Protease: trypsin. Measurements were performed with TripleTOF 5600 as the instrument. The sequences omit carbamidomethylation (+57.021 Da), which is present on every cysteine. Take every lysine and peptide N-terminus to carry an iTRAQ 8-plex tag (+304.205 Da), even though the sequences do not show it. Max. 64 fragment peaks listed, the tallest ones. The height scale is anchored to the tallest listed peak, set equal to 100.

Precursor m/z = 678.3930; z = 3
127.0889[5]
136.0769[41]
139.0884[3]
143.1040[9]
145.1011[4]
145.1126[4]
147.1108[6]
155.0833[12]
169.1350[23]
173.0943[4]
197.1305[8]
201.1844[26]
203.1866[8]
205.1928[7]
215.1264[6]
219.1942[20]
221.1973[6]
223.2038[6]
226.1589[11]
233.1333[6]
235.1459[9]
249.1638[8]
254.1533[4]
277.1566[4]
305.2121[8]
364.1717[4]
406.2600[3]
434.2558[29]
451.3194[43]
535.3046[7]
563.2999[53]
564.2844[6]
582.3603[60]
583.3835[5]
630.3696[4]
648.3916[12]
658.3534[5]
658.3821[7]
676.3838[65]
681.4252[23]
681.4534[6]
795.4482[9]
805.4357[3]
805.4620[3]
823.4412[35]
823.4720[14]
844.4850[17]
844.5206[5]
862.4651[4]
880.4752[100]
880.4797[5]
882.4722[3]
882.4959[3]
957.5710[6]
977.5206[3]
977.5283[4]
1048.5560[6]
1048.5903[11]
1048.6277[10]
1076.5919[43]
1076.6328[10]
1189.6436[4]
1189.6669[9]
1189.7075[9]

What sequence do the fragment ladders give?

The precursor, m/z 678.3930 with charge state 3+, has neutral mass 2032.157 Da.

y fragments, read from the C-terminus, starting with one water and one proton (19.018):
y1 451.3194: +432.3016 = K(+304.21)
y2 582.3603: +131.0409 = M
y3 681.4252: +99.0649 = V
y4 844.4850: +163.0598 = Y
y5 957.5710: +113.0860 = L/I
Delta (MH+ - last y): 1075.59 = an unread stretch

b series, read from the N-terminus, starting from a proton (1.007):
b1 434.2558: +433.2485 = E with the terminal +304.21
b2 563.2999: +129.0441 = E
b3 676.3838: +113.0839 = L/I
b4 823.4412: +147.0574 = F
b5 880.4752: +57.0340 = G
b6 977.5283: +97.0531 = P
b7 1076.5919: +99.0636 = V
b8 1189.6669: +113.0750 = L/I

EELFGPVLYVMK is the matched peptide, and its calculated mass is 2032.153 Da. These steps cannot tell L from I.

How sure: very high
Fragment annotation:
ion	m/z
imm. Y	136.0769
int GP	155.0833
int PV-CO	169.1350
int PV	197.1305
y1 2+	226.1589
int LY	277.1566
intact tag	305.2121
a1	406.2600
b1	434.2558
y1	451.3194
a2	535.3046
b2	563.2999
y2	582.3603
a3	648.3916
b3-H2O	658.3821
b3	676.3838
y3	681.4252
b4-H2O	805.4357
b4	823.4412
y4	844.4850
b5-H2O	862.4651
b5	880.4752
y5	957.5710
b6	977.5283
b7	1076.5919
b8	1189.6669